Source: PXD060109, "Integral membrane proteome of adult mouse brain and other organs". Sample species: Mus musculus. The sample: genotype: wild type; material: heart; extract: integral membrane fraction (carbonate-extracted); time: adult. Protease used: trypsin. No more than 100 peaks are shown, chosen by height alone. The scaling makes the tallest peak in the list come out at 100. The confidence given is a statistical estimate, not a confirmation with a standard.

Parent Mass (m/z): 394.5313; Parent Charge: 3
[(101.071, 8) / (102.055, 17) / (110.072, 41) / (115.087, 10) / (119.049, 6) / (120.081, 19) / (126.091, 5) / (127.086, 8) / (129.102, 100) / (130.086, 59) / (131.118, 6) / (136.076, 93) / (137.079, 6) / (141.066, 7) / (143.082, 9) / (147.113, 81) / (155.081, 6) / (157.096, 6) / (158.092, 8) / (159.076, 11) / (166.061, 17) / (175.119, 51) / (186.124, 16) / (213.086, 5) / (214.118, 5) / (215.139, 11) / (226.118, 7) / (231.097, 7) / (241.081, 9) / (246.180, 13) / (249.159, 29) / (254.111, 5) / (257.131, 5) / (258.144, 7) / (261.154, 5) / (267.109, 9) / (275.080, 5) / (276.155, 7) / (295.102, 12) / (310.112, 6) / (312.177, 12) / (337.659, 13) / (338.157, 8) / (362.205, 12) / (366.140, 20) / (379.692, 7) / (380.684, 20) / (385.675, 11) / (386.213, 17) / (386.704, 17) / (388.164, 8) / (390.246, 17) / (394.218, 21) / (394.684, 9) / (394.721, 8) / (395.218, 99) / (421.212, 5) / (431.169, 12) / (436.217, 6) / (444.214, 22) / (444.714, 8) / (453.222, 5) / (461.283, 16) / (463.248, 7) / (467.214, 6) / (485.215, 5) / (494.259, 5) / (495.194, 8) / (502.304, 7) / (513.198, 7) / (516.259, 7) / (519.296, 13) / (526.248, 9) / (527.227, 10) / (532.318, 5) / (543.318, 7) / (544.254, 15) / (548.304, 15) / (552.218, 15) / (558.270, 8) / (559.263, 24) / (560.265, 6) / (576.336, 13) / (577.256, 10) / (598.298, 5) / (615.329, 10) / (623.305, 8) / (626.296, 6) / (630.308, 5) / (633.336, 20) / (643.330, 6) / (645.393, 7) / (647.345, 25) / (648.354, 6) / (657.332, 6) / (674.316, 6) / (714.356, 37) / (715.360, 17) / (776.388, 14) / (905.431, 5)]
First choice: YIEES[Formyl]AASKR (0.90)
Modifications: formylation on S5; Molecular formula: C50H80N14O19; Precursor error: -0.3 ppm; Intensity explained: 22%; Backbone bonds with an ion: 7 of 9; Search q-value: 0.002; Protein's organism: Mus musculus
Peak assignments:
- imm. Y, 136.076
- y1, 175.119
- a2, 249.159
- y6, 647.345
- y8-H2O 2+, 444.214
- y3, 390.246
- imm. E, 102.055
- y4, 461.283
- y7, 776.388
- y1-NH3, 158.092
- y8-H2O 2+ isotope, 444.714
- y7-H2O 2+, 379.692
- y6 isotope, 648.354
- imm. Y isotope, 137.079
- y5, 532.318
- y8, 905.431
- y8 2+, 453.222